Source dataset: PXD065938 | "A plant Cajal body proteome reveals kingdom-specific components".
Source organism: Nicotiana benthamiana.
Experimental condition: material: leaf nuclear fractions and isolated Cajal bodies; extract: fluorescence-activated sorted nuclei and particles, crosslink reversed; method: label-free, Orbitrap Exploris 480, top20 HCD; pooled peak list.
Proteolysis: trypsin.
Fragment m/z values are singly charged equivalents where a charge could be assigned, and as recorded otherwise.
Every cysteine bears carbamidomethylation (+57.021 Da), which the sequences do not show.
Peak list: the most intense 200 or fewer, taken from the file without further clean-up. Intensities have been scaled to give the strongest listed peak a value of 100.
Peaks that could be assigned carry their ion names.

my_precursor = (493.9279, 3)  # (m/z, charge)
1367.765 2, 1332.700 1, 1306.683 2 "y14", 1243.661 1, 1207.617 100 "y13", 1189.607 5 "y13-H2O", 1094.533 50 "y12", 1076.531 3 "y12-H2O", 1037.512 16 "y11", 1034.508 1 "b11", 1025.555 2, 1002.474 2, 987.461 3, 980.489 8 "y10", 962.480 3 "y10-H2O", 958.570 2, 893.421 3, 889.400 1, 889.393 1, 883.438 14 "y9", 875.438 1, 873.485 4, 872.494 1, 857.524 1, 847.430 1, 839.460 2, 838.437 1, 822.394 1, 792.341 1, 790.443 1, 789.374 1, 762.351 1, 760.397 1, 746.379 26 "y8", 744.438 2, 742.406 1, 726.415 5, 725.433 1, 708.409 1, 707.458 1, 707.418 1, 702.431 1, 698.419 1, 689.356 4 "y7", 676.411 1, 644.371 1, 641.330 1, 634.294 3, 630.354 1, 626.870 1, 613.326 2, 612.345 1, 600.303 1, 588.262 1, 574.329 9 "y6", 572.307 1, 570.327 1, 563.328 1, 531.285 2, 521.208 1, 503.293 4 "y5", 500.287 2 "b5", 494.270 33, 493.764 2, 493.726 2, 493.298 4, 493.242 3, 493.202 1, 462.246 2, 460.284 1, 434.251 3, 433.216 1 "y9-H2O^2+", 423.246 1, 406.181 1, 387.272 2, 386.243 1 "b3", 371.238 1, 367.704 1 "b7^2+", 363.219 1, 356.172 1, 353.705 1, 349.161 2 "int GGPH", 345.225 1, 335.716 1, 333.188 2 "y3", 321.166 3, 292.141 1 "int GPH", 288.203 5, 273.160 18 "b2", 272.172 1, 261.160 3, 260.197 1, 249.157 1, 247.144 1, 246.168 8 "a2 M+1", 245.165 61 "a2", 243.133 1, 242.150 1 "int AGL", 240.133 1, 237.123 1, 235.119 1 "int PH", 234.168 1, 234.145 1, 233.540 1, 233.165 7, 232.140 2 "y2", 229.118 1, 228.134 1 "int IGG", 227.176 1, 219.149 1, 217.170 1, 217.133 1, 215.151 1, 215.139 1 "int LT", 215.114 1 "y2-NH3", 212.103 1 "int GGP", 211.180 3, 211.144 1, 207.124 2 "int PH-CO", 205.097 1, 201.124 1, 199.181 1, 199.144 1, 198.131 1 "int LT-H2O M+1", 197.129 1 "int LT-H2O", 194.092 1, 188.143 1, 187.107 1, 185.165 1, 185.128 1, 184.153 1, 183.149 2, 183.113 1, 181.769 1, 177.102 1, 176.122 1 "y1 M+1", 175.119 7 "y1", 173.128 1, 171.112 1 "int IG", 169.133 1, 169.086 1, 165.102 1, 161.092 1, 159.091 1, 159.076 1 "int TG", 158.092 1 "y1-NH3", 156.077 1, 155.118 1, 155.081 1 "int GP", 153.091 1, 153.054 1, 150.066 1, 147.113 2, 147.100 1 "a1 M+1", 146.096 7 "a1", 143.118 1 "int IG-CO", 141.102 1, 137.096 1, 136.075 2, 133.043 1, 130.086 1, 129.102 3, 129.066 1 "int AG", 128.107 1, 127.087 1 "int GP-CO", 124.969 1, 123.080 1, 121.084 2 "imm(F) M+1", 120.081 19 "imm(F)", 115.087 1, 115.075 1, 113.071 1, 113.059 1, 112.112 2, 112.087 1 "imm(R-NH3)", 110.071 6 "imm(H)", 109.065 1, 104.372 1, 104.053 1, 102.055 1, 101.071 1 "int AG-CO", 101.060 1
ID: (+26.02)-FVIGGPHGDAGLTGR, probability 80%